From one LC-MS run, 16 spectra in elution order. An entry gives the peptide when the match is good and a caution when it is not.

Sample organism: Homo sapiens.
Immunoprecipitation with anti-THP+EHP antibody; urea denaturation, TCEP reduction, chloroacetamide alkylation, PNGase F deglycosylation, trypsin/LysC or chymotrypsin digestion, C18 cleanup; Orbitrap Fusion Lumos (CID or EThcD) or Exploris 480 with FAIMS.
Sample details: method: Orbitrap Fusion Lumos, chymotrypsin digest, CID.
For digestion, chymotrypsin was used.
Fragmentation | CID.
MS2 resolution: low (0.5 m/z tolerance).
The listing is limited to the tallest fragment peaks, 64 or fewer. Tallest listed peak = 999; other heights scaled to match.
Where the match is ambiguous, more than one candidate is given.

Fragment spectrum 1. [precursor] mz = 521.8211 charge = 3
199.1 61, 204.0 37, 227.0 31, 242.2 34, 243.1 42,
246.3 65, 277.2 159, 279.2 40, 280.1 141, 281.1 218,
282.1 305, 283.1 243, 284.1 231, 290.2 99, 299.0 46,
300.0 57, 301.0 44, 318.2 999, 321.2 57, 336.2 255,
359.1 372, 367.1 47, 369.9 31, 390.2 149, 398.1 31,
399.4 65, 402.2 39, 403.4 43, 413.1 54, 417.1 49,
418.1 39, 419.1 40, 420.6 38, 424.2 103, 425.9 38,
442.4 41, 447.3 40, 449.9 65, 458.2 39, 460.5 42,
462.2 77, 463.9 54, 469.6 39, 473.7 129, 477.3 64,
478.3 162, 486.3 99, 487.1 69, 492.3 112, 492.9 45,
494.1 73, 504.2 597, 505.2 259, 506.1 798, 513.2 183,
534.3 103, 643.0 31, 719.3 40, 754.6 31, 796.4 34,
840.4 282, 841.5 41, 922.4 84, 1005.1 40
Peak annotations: nothing assigned
Potential peptides: unidentified
Precursor neutral mass: 1562.441 Da

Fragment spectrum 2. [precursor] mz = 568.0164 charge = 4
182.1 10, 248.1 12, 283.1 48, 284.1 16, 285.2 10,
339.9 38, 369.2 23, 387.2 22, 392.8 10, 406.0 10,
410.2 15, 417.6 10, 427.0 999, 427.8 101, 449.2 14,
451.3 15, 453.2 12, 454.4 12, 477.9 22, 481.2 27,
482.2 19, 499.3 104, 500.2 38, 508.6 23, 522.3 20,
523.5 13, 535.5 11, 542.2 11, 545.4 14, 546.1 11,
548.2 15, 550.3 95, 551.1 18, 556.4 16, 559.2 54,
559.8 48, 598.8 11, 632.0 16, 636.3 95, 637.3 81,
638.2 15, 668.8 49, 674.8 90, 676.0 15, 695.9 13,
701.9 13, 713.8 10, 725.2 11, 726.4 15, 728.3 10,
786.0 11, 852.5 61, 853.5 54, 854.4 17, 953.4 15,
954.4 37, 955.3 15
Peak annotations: nothing assigned
Potential peptides: unknown
Precursor neutral mass: 2268.036 Da

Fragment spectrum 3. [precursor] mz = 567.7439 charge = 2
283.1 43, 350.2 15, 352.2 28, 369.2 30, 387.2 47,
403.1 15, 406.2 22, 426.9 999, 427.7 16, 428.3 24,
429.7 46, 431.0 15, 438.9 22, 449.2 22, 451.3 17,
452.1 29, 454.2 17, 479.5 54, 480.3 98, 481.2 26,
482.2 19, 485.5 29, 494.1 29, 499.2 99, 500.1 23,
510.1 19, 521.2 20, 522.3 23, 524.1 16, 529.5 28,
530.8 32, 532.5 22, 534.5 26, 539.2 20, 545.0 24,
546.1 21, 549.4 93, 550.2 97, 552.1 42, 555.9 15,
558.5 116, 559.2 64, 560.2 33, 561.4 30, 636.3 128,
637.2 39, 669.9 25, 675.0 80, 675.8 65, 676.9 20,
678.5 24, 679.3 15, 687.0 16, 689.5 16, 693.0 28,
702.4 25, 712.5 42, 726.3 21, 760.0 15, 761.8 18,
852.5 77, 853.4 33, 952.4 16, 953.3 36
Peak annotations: nothing assigned
Potential peptides: unidentified
Precursor neutral mass: 1133.473 Da

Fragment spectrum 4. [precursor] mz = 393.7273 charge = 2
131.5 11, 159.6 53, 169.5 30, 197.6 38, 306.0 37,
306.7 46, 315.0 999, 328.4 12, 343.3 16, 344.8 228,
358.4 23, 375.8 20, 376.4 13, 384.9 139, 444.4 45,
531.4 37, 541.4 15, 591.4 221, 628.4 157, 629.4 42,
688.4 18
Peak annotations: 444.4 is y4, 531.4 is y5, 628.4 is y6, 315.0 is y6²⁺, 358.4 is y7²⁺, 343.3 is b4, 384.9 is p-H2O²⁺, 629.4 is y6+i
Potential peptides:
  ASPSGVRL (very likely, 95%)
Mods: none | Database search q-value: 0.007 | Precursor neutral mass: 785.440 Da | Order not fixed by the main ion series: G5-L8

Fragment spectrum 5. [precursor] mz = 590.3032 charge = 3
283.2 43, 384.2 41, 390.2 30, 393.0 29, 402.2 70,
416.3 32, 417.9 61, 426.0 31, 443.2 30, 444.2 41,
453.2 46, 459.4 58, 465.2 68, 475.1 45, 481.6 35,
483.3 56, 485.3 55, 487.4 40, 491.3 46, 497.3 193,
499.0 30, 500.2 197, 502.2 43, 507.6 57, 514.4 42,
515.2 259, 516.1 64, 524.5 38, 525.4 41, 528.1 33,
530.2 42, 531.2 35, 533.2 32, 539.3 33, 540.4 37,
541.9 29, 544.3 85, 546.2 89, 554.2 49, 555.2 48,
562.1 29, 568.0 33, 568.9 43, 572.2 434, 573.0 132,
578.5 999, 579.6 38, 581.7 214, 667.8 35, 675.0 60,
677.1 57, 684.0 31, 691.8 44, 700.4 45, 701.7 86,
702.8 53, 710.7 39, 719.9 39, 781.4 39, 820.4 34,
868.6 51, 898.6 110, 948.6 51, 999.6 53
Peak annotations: nothing assigned
Potential peptides: unidentified
Precursor neutral mass: 1767.888 Da

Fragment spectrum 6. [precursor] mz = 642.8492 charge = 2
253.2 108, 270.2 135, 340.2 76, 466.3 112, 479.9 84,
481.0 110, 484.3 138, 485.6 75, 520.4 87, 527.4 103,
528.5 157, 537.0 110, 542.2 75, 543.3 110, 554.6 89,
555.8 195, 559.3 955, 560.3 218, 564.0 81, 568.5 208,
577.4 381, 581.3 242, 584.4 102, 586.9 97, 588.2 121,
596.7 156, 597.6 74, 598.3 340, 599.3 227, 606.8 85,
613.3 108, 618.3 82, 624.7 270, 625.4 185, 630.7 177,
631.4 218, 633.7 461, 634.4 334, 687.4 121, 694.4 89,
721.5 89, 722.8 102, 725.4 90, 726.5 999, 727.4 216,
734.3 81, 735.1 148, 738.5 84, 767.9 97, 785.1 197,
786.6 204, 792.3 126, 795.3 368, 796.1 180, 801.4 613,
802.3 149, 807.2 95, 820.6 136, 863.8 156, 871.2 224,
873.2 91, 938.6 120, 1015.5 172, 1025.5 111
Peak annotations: 559.3 is y5, 687.4 is y6, 801.4 is y7, 1015.5 is y9, 270.2 is b2, 484.3 is b4, 598.3 is b5, 726.5 is b6, 938.6 is b8, 1025.5 is b9, 542.2 is y5-NH3, 253.2 is b2-NH3, 466.3 is b4-H2O, 581.3 is b5-NH3, 577.4 is b10²⁺ or y10-H2O²⁺, 633.7 is p-H2O²⁺, 560.3 is y5+i, 727.4 is b6+i, 802.3 is y7+i
Potential peptides:
  LRTLNQPDSQL (near certain, 98%)
Mods: none | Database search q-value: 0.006 | Precursor neutral mass: 1283.684 Da | Order not fixed by the main ion series: L1-R2, T3-L4, P7-D8, Q10-L11

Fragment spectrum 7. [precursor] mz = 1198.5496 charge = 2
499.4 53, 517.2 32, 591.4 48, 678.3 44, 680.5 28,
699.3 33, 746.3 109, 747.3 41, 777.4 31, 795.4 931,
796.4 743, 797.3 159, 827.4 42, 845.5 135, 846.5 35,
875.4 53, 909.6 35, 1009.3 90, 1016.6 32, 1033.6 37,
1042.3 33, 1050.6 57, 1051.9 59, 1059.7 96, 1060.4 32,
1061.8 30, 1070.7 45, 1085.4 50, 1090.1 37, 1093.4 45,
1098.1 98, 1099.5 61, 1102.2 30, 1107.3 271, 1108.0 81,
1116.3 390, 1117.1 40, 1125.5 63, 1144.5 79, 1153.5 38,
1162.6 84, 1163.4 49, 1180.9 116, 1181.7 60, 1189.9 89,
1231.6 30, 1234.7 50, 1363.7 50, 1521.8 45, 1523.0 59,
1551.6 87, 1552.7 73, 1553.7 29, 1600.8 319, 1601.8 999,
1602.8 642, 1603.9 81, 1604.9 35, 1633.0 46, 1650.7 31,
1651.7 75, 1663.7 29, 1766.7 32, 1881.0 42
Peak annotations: 517.2 is y4, 845.5 is y7, 1234.7 is y10, 1363.7 is y11, 1521.8 is y13, 1650.7 is y14, 746.3 is b7, 875.4 is b8, 1033.6 is b10, 1162.6 is b11, 1551.6 is b14, 1766.7 is b16, 1009.3 is b18²⁺, 1059.7 is b19²⁺, 1116.3 is b20²⁺, 499.4 is y4-H2O, 699.3 is y6-H2O, 827.4 is y7-H2O, 1144.5 is b11-H2O, 1651.7 is a15, 747.3 is b7+i, 846.5 is y7+i, 1163.4 is b11+i, 1552.7 is b14+i
Potential peptides:
  AKTC[Carbamidomethyl]VADESAENC[Carbamidomethyl]DKSLHTLF (near certain, 99%)
Mods: carbamidomethylation on C4 and carbamidomethylation on C13 | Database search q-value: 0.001 | Precursor neutral mass: 2395.085 Da | Order not fixed by the main ion series: A1-D7, S9-A10, N12-D14, K15-S16

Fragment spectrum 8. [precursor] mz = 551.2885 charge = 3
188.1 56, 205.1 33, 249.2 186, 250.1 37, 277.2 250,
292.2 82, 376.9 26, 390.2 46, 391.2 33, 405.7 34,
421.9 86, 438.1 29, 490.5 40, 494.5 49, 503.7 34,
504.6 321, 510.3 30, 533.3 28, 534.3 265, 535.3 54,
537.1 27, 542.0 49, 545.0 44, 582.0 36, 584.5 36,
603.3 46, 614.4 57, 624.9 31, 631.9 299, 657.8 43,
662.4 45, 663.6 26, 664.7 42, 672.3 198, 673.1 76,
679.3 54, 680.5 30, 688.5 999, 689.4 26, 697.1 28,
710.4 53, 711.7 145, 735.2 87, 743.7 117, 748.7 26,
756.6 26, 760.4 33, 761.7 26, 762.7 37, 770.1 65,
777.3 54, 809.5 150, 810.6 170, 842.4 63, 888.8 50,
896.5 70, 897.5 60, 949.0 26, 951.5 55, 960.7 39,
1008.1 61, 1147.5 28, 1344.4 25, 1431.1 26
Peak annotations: 777.3 is y7, 603.3 is y11²⁺, 631.9 is y12²⁺, 421.9 is y12³⁺, 688.5 is y13²⁺, 770.1 is y14²⁺, 277.2 is b2, 390.2 is b3, 510.3 is b10²⁺, 743.7 is b14²⁺, 672.3 is y6-H2O, 735.2 is b14-H2O²⁺, 249.2 is a2, 534.3 is y4 or b5
Potential peptides:
  IYLGSNRASGVPDRF (near certain, 98%)
Mods: none | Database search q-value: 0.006 | Precursor neutral mass: 1650.844 Da | Order not fixed by the main ion series: S5-A8, S9-G10, V11-R14

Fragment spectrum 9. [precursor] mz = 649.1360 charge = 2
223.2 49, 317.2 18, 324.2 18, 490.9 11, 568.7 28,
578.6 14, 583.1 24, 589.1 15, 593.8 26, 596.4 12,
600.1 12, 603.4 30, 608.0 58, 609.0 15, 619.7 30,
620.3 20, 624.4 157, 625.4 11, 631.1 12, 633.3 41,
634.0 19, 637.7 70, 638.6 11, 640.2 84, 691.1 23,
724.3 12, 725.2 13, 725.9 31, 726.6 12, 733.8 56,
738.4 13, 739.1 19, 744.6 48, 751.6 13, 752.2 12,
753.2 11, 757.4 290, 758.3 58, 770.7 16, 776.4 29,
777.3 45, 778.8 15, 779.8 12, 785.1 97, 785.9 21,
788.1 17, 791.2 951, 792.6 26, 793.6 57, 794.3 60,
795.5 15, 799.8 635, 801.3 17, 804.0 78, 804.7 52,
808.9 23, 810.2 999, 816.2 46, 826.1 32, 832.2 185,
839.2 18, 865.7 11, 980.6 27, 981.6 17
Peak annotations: nothing assigned
Potential peptides: not identified
Precursor neutral mass: 1296.257 Da

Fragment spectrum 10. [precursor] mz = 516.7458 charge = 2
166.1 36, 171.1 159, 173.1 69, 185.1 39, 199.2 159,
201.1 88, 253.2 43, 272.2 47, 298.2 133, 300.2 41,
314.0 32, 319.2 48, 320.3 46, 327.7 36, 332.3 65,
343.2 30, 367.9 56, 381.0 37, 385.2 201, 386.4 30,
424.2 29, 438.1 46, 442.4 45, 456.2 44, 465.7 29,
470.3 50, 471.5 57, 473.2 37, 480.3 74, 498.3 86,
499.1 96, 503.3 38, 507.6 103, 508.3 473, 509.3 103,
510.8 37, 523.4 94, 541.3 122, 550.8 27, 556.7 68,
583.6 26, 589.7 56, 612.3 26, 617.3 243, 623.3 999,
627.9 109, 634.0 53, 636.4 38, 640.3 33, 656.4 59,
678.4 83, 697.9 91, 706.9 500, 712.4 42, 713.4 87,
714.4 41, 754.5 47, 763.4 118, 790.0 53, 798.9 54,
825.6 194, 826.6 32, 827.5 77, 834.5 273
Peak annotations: nothing assigned
Potential peptides: no reliable match
Precursor neutral mass: 1031.477 Da

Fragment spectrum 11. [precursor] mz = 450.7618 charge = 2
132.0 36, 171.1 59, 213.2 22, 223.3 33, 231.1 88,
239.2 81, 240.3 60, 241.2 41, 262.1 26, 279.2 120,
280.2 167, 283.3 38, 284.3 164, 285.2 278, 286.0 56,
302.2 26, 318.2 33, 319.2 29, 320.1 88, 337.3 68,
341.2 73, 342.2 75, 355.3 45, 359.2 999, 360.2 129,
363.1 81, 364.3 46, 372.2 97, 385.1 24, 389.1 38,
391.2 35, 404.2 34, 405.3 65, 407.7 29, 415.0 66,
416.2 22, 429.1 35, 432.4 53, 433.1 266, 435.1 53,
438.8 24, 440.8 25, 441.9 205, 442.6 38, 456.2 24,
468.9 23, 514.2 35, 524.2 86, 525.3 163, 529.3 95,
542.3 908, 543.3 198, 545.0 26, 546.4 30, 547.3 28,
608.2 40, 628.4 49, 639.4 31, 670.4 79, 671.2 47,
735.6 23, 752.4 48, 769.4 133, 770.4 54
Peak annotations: 132.0 is y1, 231.1 is y2, 359.2 is y3, 529.3 is y5, 628.4 is y6, 372.2 is b4, 542.3 is b6, 670.4 is b7, 769.4 is b8, 213.2 is y2-H2O, 341.2 is y3-H2O, 342.2 is y3-NH3, 524.2 is b6-H2O, 525.3 is b6-NH3, 752.4 is b8-NH3, 441.9 is p-H2O²⁺, 360.2 is y3+i, 543.3 is b6+i, 770.4 is b8+i
Potential peptides:
  SANVGIQVL (very likely, 95%)
Mods: none | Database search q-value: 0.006 | Precursor neutral mass: 899.509 Da | Order not fixed by the main ion series: S1-N3, G5-I6

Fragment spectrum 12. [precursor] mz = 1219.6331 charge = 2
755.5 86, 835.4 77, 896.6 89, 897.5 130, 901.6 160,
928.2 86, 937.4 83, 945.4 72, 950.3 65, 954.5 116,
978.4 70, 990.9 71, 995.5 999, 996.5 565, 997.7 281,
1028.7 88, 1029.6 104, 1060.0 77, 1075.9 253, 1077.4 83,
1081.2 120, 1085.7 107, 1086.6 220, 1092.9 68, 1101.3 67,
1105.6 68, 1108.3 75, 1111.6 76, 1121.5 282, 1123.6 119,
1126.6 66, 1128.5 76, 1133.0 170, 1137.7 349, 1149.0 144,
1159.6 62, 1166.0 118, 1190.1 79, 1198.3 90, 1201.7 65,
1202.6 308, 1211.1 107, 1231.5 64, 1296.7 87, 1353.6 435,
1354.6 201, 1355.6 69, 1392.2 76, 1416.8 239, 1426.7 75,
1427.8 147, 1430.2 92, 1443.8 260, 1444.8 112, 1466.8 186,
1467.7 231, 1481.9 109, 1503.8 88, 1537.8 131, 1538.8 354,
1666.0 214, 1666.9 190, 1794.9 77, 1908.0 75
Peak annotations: 896.6 is y7, 995.5 is y8, 1296.7 is y11, 1353.6 is y12, 1466.8 is y13, 1537.8 is y14, 1666.0 is y15, 897.5 is y16²⁺, 1075.9 is y20²⁺, 901.6 is b8, 1085.7 is b10, 1443.8 is b14, 755.5 is b7-H2O, 954.5 is b9-H2O, 1426.7 is b14-NH3, 996.5 is y8+i, 1354.6 is y12+i, 1444.8 is b14+i, 1666.9 is y15+i
Potential peptides:
  C[Carbamidomethyl]KGSVIQKALGGEDVRVTC[Carbamidomethyl]TLF (near certain, 99%)
Mods: carbamidomethylation on C1 and carbamidomethylation on C19 | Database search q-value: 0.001 | Precursor neutral mass: 2437.252 Da | Order not fixed by the main ion series: C1-K2, G3-I6, G12-D14, R16-F22

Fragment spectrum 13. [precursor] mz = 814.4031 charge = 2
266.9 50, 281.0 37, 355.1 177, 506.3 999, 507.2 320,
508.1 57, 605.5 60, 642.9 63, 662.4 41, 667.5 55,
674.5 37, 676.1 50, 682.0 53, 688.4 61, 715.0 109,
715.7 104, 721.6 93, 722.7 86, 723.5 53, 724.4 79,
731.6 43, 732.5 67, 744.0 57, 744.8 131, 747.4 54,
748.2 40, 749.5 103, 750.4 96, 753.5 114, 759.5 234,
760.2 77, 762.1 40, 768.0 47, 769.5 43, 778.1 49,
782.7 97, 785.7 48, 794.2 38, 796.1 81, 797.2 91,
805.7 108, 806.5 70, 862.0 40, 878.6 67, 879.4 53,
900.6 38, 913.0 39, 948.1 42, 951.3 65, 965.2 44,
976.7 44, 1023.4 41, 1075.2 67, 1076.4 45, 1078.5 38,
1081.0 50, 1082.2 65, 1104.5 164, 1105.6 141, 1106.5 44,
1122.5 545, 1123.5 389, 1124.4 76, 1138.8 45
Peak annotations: 506.3 is y4, 605.5 is y5, 662.4 is y6, 749.5 is y7, 1078.5 is y10, 1023.4 is b10, 1122.5 is b11, 1104.5 is b11-H2O, 805.7 is p-H2O²⁺, 507.2 is y4+i, 1105.6 is b11-H2O+i, 1123.5 is b11+i
Potential peptides:
  IYDASSLESGVPSRF (near certain, 99%)
Mods: none | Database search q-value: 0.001 | Precursor neutral mass: 1626.792 Da | Order not fixed by the main ion series: I1-S5, S6-E8, P12-F15

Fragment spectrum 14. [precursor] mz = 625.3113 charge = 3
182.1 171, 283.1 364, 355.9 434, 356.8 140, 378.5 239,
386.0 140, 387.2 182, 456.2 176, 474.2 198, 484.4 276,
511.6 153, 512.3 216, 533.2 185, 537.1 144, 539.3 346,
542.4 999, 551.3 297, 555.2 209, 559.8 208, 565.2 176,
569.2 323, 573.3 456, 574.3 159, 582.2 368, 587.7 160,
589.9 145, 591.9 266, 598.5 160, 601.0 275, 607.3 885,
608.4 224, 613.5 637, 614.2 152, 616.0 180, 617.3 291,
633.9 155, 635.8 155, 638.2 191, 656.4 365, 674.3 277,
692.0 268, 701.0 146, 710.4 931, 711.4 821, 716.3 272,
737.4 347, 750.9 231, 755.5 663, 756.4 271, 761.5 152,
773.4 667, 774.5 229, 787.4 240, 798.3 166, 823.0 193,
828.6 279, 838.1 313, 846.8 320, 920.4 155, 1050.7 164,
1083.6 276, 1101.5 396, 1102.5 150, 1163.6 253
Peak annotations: 182.1 is y1, 283.1 is y2, 512.3 is y4, 569.2 is y5, 716.3 is y6, 1101.5 is y10, 474.2 is b5, 573.3 is b6, 674.3 is b7, 773.4 is b8, 846.8 is b17²⁺, 456.2 is b5-H2O, 555.2 is b6-H2O, 787.4 is b16-H2O²⁺, 838.1 is b17-H2O²⁺, 574.3 is b6+i, 774.5 is b8+i, 1102.5 is y10+i
Potential peptides:
  SLSSVVTVPSSNFGTQTY (near certain, 99%)
Mods: none | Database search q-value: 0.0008 | Precursor neutral mass: 1872.912 Da | Order not fixed by the main ion series: S1-V5, P9-N12, T15-Q16

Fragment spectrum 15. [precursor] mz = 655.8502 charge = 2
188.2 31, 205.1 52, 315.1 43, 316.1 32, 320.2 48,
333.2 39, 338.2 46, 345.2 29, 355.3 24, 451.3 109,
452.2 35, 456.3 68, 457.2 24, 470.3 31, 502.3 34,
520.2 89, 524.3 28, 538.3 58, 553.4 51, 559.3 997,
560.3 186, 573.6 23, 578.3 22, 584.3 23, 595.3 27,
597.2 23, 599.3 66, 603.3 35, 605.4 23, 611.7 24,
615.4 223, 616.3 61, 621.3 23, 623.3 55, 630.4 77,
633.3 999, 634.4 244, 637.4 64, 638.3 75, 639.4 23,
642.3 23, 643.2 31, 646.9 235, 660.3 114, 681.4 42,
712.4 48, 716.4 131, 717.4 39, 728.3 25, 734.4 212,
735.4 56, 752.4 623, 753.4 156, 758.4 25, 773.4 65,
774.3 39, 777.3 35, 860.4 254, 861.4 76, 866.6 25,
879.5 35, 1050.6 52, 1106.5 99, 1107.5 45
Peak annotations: 205.1 is y1, 603.3 is y4, 716.4 is y5, 879.5 is y6, 1050.6 is y8, 595.3 is b5, 1106.5 is b9, 456.3 is y3-H2O, 578.3 is b5-NH3, 646.9 is p-H2O²⁺, 717.4 is y5+i, 1107.5 is b9+i
Potential peptides:
  IFGNYIERLW (very likely, 90%)
Mods: none | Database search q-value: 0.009 | Precursor neutral mass: 1309.686 Da | Order not fixed by the main ion series: I1-F2, G3-N4, E7-L9

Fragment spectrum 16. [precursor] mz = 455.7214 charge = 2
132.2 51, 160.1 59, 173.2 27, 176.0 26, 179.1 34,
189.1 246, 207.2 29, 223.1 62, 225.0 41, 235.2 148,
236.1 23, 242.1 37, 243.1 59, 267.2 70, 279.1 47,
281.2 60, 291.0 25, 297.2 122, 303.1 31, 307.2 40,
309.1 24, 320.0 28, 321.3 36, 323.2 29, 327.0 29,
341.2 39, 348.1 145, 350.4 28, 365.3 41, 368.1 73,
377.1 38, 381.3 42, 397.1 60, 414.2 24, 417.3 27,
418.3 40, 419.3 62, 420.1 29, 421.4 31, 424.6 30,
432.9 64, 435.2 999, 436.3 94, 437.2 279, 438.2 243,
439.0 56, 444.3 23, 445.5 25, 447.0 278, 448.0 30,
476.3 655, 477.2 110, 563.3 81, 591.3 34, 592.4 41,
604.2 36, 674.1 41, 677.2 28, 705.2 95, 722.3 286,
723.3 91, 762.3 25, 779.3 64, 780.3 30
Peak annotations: 132.2 is y1, 189.1 is y2, 435.2 is y4, 563.3 is y5, 235.2 is b2, 348.1 is b3, 476.3 is b4, 591.3 is b5, 722.3 is b6, 779.3 is b7, 762.3 is b7-NH3, 207.2 is a2, 447.0 is p-H2O²⁺, 436.3 is y4+i, 477.2 is b4+i, 723.3 is b6+i, 780.3 is b7+i
Potential peptides:
  SFLQDMGL (very likely, 95%)
Mods: none | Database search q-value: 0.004 | Precursor neutral mass: 909.428 Da | Order not fixed by the main ion series: S1-F2